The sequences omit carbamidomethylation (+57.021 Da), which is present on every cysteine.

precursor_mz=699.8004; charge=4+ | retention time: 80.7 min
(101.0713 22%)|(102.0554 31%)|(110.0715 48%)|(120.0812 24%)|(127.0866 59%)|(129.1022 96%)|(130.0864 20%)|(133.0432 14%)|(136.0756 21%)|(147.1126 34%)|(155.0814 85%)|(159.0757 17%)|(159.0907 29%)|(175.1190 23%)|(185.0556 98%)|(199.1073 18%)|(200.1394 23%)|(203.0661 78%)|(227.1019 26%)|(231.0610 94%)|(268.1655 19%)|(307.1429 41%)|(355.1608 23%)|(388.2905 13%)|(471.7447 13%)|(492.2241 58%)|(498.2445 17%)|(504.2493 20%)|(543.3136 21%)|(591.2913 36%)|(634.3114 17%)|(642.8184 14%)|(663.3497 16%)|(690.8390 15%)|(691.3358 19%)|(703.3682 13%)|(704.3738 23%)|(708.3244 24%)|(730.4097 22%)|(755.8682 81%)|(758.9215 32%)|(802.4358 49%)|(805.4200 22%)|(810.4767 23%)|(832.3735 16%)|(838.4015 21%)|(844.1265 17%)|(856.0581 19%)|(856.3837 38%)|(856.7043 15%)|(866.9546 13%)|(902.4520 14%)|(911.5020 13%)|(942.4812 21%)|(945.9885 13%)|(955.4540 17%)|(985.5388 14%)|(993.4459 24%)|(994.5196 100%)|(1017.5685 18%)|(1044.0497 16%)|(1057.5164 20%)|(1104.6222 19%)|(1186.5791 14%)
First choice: DDADWAHGDSSQ(+0.98)PEQVDHTLVGQCK, fairly confident
Mods: deamidation on Q12
Cleavages seen: 14 of 24
Protein's organism: Mus musculus
Identified fragments: 129.10 [y1-H2O], 231.06 [b2], 755.87 [y13++], 203.07 [a2], 492.22 [y4], 110.07 [imm. H], 307.14 [y2], 591.29 [y5], 147.11 [y1], 102.06 [imm. E], 159.09 [imm. W], 708.32 [y19+++], 993.45 [y18++], 355.16 [int PEQ], 704.37 [y6], 805.42 [y7], 101.07 [imm. Q], 942.48 [y8], 130.09 [y1-NH3], 504.25 [y13+++], 1057.52 [y9], 634.31 [y11-NH3++], 832.37 [y22+++], 133.04 [imm. C(cam)], 642.82 [y11++], 471.74 [y8++]

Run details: The specimen is from Mus musculus. Digestion enzyme: trypsin.